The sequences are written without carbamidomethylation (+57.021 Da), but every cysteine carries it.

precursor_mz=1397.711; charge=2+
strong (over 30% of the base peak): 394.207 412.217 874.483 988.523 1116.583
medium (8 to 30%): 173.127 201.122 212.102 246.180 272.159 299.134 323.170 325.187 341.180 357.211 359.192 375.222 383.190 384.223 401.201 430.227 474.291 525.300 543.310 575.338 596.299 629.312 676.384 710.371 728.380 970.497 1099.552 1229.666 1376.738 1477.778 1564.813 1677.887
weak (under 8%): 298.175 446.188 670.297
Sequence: SIASAIETNTELSTFIQNPTTTVEVK (prob. 99%)
Monoisotopic mass: 2793.4284 Da; Intensity explained: 82%; Bonds covered: 18 of 25; Protein: ATP synthase subunit delta (atpH, A5FL33); Organism: Flavobacterium johnsoniae; Precursor neutral mass: 2793.407 Da; Order taken from the database: S1-I2, E7-E11, P19-T20, V25-K26
Peaks accounted for: y8 874.483; b5-H2O 412.217; y9 988.523; y10 1116.583; y3 375.222; b5 430.227; y6 676.384; y3-H2O 357.211; b4-H2O 341.180; y11 1229.666; y10-NH3 1099.552; y14 1564.813; b2 201.122; y5 575.338; y12 1376.738; b3 272.159; internal-NP 212.102; y2 246.180; y13 1477.778; a2 173.127; y15 1677.887; y4 474.291; internal-PTTTVE 629.312; internal-SAIE 401.201; b6-H2O 525.300; b6 543.310; b4 359.192; internal-ETNT 446.188

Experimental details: Sampled organism(s): Flavobacterium johnsoniae UW101. Experimental condition: strain: UW101; material: soluble fraction; extract: SDS-PAGE gel bands, trypsin digest. Proteolysis was carried out with trypsin. Tandem mass spectra were obtained on Orbitrap Fusion Lumos.